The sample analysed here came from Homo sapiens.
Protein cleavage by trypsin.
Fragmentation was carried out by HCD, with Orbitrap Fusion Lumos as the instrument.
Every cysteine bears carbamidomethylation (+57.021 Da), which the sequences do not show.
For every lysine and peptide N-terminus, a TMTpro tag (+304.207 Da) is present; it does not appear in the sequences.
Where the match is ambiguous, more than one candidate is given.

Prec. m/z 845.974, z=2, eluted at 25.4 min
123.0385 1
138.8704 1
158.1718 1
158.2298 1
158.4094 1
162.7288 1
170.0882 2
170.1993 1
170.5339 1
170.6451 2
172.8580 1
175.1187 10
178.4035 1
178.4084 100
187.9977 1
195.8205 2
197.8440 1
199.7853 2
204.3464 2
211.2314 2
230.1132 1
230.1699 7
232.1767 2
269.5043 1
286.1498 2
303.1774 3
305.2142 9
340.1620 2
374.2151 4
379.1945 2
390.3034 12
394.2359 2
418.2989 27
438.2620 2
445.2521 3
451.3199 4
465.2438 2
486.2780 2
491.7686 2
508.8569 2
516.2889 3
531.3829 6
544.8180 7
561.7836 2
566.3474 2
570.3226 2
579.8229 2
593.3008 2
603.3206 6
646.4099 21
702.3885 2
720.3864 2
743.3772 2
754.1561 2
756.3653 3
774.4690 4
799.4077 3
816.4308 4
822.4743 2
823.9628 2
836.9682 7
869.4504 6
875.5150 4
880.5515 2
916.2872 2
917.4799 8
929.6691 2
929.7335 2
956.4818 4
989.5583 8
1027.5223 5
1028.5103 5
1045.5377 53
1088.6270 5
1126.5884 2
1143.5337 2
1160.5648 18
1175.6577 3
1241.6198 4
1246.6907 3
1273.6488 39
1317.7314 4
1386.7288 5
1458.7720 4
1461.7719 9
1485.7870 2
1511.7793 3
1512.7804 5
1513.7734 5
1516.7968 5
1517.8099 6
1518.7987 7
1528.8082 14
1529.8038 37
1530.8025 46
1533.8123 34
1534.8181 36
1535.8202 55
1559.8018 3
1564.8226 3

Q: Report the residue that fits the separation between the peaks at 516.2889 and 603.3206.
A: Difference 87.0317, in line with serine (S) (residue mass 87.0320).

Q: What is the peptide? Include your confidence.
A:
1. ILDQTNVSAAAQR 99%

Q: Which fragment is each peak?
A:
175.1187	y1
230.1132	internal-SAA
286.1498	y2-NH3
303.1774	y2
305.2142	tag ion
374.2151	y3
390.3034	a1
418.2989	b1
445.2521	y4
516.2889	y5
531.3829	b2
603.3206	y6
646.4099	b3
702.3885	y7
774.4690	b4
799.4077	y8-NH3
816.4308	y8
836.9682	precursor-H2O^2
875.5150	b5
917.4799	y9
989.5583	b6
1027.5223	y10-H2O
1028.5103	y10-NH3
1045.5377	y10
1088.6270	b7
1143.5337	y11-NH3
1160.5648	y11
1175.6577	b8
1246.6907	b9
1273.6488	y12
1317.7314	b10

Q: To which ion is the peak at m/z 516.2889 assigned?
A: mz=516.2889; ion=y5; description=the last 5 residues (AAAQR), charge 1+

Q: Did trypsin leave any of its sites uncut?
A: None.

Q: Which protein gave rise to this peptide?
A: Heterogeneous nuclear ribonucleoprotein U (HNRNPU, Q00839), residues 578 to 590.

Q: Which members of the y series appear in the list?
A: y1, y2, y3, y4, y5, y6, y7, y8, y9, y10, y11 and y12.